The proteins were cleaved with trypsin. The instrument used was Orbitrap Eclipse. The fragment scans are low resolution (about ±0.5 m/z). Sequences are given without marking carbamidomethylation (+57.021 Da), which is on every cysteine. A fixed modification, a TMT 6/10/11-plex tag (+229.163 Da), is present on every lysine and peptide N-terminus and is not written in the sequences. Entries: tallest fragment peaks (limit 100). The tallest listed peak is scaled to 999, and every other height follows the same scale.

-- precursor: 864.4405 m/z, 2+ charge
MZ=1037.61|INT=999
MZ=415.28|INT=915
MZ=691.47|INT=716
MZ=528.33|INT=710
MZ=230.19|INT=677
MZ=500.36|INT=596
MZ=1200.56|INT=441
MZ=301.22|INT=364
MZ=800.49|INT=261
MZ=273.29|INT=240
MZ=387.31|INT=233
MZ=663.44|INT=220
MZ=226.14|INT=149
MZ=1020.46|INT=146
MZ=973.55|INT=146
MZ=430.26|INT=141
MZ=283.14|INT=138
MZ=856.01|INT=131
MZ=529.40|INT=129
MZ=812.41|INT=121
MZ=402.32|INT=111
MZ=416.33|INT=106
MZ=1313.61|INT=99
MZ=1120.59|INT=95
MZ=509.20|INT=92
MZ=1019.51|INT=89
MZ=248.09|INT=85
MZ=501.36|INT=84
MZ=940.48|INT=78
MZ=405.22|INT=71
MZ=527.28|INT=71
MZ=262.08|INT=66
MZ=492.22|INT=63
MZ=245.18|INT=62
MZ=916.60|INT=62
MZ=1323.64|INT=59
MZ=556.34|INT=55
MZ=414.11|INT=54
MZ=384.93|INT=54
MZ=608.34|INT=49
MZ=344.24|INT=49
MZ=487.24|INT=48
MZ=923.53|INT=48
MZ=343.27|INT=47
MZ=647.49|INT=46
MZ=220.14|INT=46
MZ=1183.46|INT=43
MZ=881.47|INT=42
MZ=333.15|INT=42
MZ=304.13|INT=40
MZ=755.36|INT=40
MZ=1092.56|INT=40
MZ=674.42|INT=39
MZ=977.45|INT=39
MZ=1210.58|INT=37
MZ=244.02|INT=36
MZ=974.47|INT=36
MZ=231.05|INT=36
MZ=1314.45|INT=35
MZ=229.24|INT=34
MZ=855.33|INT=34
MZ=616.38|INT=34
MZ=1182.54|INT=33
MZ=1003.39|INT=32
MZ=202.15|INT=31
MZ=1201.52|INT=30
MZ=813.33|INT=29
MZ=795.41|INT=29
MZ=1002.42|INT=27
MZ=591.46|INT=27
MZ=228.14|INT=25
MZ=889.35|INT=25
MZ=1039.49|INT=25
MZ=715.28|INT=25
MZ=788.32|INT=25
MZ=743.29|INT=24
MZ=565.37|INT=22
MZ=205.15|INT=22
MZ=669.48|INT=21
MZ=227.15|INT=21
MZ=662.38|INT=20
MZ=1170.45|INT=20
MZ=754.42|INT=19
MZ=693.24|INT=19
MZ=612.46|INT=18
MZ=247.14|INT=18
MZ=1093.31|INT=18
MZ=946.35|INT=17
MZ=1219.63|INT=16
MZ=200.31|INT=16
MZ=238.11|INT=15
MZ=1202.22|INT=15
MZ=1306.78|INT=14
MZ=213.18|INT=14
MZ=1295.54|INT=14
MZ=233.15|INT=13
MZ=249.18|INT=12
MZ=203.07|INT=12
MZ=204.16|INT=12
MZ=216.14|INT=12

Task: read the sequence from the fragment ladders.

With m/z 864.4405 and charge 2+, the precursor has a neutral mass of 1726.866 Da.

y ladder (C-terminus first), start = water + proton (19.018):
y2 262.08: +243.06 = a gap, perhaps D + Q, or E + N, or G + W, or R + S
y4 509.20: +247.12 = a gap, perhaps C(+57.02) + S
y5 608.34: +99.14 = V
y6 755.36: +147.02 = F
y7 812.41: +57.05 = G
y8 940.48: +128.07 = Q
y9 1037.61: +97.13 = P
y10 1200.56: +162.95 = Y
y11 1313.61: +113.05 = L/I
Last y ion to whole peptide (MH+): 414.26 = a gap, perhaps A + N, or G + Q, after taking off the terminal +229.16

The b ladder begins at 1.007 (a proton) and is read from the N-terminus:
b1 301.22: +300.21 = A with the terminal +229.16
b2 415.28: +114.06 = N
b3 528.33: +113.05 = L/I
b4 691.47: +163.14 = Y
b5 788.32: +96.85 = P
b6 916.60: +128.28 = Q
b7 973.55: +56.95 = G
b8 1120.59: +147.04 = F
b 1306.78: +186.19 = a gap, perhaps W, or A + D, or E + G, or S + V
MH+ less water exceeds the last b ion by 403.08, corresponding to residues not identified by this step

The complement of y 509.20 lies 87.10 from b 1306.78: S
The complement of y 262.08 lies 160.02 from b 1306.78: C(+57.02)

The steps fix ANLYPQGFVSC[243.06 Da], where a mass stands for residues that they leave open. Each L may be isoleucine.

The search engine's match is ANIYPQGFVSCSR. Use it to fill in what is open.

SR weighs 243.133, for the gap of 243.06.
The peptide's calculated mass is 1726.866 Da.

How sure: very strong
Peak assignments: y2 (262.08) | y4 (509.20) | y5 (608.34) | y6 (755.36) | y7 (812.41) | y8 (940.48) | y9 (1037.61) | y10 (1200.56) | y11 (1313.61) | b1 (301.22) | b2 (415.28) | b3 (528.33) | b4 (691.47) | b5 (788.32) | b6 (916.60) | b7 (973.55) | b8 (1120.59) | b10 (1306.78) | y2-NH3 (245.18) | y3-NH3 (405.22) | y4-NH3 (492.22) | y7-NH3 (795.41) | y9-H2O (1019.51) | y9-NH3 (1020.46) | y10-H2O (1182.54) | y10-NH3 (1183.46) | b4-NH3 (674.42) | a1 (273.29) | a2 (387.31) | a3 (500.36) | a4 (663.44) | b2 13C (416.33) | b3 13C (529.40) | y7 13C (813.33) | b7 13C (974.47) | y10 13C (1201.52) | y11 13C (1314.45)